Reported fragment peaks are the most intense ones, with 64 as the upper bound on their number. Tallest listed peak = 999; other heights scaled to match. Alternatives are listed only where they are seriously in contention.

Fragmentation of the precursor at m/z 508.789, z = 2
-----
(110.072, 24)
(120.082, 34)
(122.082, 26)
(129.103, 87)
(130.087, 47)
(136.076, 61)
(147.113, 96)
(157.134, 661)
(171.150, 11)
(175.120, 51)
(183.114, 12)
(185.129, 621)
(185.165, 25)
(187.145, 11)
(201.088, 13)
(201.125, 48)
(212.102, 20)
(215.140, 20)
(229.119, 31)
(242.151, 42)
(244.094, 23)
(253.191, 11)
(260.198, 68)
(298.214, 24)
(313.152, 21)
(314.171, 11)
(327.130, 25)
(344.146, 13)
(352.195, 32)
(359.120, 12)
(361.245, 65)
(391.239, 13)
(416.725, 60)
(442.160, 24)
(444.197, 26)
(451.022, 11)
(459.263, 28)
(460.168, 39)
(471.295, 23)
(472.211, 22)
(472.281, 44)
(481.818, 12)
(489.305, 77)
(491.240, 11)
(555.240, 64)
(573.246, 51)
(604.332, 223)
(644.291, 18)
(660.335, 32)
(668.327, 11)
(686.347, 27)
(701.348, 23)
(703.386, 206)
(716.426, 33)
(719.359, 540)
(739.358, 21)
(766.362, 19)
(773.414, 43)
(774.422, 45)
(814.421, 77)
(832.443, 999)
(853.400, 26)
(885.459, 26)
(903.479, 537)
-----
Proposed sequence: LALDDQTLK
Reliability: almost certain, 99%
PTMs: none
Calculated monoisotopic mass: 1015.5550 Da
Matched intensity: 78%
Observed mass: 1015.563 Da
Order not shown by the fragments: none
Assigned peaks:
-----
(110.072, 24) (unknown)
(120.082, 34) (unknown)
(122.082, 26) (unknown)
(129.103, 87) (y1-H2O)
(130.087, 47) (y1-NH3)
(136.076, 61) (unknown)
(147.113, 96) (y1)
(157.134, 661) (a2)
(171.150, 11) (unknown)
(175.120, 51) (unknown)
(183.114, 12) (unknown)
(185.129, 621) (b2)
(185.165, 25) (unknown)
(187.145, 11) (int. TL-CO)
(201.088, 13) (unknown)
(201.125, 48) (int. LD-CO)
(212.102, 20) (unknown)
(215.140, 20) (int. TL)
(229.119, 31) (int. LD)
(242.151, 42) (unknown)
(244.094, 23) (int. DQ)
(253.191, 11) (unknown)
(260.198, 68) (y2)
(298.214, 24) (b3)
(313.152, 21) (unknown)
(314.171, 11) (unknown)
(327.130, 25) (unknown)
(344.146, 13) (int. LDD)
(352.195, 32) (unknown)
(359.120, 12) (int. DDQ)
(361.245, 65) (y3)
(391.239, 13) (unknown)
(416.725, 60) (y7²⁺)
(442.160, 24) (unknown)
(444.197, 26) (unknown)
(451.022, 11) (unknown)
(459.263, 28) (unknown)
(460.168, 39) (int. DDQT)
(471.295, 23) (y4-H2O)
(472.211, 22) (unknown)
(472.281, 44) (y4-NH3)
(481.818, 12) (unknown)
(489.305, 77) (y4)
(491.240, 11) (unknown)
(555.240, 64) (unknown)
(573.246, 51) (unknown)
(604.332, 223) (y5)
(644.291, 18) (unknown)
(660.335, 32) (unknown)
(668.327, 11) (unknown)
(686.347, 27) (unknown)
(701.348, 23) (y6-H2O)
(703.386, 206) (unknown)
(716.426, 33) (unknown)
(719.359, 540) (y6)
(739.358, 21) (b7-H2O)
(766.362, 19) (unknown)
(773.414, 43) (unknown)
(774.422, 45) (unknown)
(814.421, 77) (unknown)
(832.443, 999) (y7)
(853.400, 26) (unknown)
(885.459, 26) (unknown)
(903.479, 537) (y8)
-----

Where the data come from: Source species: Homo sapiens. Note that fragmentation was by HCD.